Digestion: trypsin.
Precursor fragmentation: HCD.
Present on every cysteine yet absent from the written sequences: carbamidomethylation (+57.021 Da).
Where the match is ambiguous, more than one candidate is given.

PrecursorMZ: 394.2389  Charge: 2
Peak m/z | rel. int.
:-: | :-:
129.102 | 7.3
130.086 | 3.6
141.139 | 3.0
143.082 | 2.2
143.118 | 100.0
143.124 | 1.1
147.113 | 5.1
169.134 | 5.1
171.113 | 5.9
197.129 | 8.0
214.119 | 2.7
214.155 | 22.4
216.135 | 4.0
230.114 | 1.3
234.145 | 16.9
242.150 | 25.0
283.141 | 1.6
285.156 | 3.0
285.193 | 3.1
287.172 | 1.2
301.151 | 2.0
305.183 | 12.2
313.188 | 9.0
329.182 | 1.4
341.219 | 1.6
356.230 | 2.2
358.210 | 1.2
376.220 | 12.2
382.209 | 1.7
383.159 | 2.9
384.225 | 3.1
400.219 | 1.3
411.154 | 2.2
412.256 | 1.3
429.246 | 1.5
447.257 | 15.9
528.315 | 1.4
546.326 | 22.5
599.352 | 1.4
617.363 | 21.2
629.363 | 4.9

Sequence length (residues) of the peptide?
8 amino acid residues.

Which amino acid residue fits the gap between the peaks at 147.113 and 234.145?
That is a gap of 87.032, so it matches serine (S) (residue mass 87.032).

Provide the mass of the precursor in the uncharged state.
786.463 Da [(m/z − 1.00728) × 2].

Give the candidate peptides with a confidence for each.
[+42.0106]-KAVAAASK
Chance of being right: 99%
Also possible: none close

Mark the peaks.
y1+ (147.113), y2+ (234.145), y3+ (305.183), y4+ (376.220), y5+ (447.257), y6+ (546.326), y7+ (617.363), b1+ (171.113), b2+ (242.150), b3+ (341.219), b4+ (412.256), y1-H2O+ (129.102), y1-NH3+ (130.086), y2-H2O+ (216.135), y3-H2O+ (287.172), y4-H2O+ (358.210), y5-H2O+ (429.246), y6-H2O+ (528.315), y7-H2O+ (599.352), a1+ (143.118), a2+ (214.155), AA internal (143.082), AAA internal (214.119), AAS internal (230.114), AAAS internal (301.151), AVAA internal (313.188)

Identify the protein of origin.
BAH and coiled-coil domain-containing protein 1 (BAHCC1, Q9P281), residues 2138 to 2145.

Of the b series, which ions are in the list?
b1, b2, b3 and b4.

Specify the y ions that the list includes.
y1, y2, y3, y4, y5, y6 and y7.